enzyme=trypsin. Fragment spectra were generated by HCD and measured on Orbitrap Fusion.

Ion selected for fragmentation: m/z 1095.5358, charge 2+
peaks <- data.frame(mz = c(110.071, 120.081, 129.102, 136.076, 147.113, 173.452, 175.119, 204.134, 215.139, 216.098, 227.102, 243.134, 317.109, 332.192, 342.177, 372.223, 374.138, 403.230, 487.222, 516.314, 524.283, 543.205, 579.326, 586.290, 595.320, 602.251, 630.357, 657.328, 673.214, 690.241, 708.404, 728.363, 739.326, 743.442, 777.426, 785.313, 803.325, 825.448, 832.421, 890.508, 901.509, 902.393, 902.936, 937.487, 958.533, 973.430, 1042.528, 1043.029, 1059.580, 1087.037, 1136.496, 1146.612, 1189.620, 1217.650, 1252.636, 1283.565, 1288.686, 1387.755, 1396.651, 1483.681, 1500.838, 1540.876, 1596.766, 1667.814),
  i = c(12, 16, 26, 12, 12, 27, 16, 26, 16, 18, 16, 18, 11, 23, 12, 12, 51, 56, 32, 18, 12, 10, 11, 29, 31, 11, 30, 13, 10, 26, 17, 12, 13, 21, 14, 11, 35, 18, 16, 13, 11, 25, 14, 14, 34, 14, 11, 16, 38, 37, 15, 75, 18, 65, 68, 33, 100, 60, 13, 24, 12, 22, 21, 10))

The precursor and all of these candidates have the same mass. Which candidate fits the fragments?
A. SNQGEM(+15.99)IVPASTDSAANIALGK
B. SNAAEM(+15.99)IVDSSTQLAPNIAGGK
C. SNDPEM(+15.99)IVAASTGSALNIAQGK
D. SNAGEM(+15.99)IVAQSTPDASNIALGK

C = SNDPEM(+15.99)IVAASTGSALNIAQGK. b and y ions that find a matching peak: 2 for A, 3 for B, 22 for C and 2 for D.

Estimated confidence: very high, 99%
Fragment ions: 129.102 (y1-H2O), 147.113 (y1), 204.134 (y2), 216.098 (int. GSA), 227.102 (int. PE), 317.109 (b3), 332.192 (y3), 374.138 (int. PEM(+15.99)), 403.230 (y4), 487.222 (int. PEM(+15.99)I), 516.314 (y5), 543.205 (b5), 586.290 (int. PEM(+15.99)IV), 630.357 (y6), 657.328 (int. PEM(+15.99)IVA), 673.214 (b6-NH3), 690.241 (b6), 739.326 (b7-CH4SO), 743.442 (y7), 785.313 (b7-H2O), 803.325 (b7), 901.509 (y9), 902.393 (b8), 937.487 (y19++), 958.533 (y10), 973.430 (b9), 1059.580 (y11), 1146.612 (y12), 1217.650 (y13), 1288.686 (y14), 1387.755 (y15), 1500.838 (y16)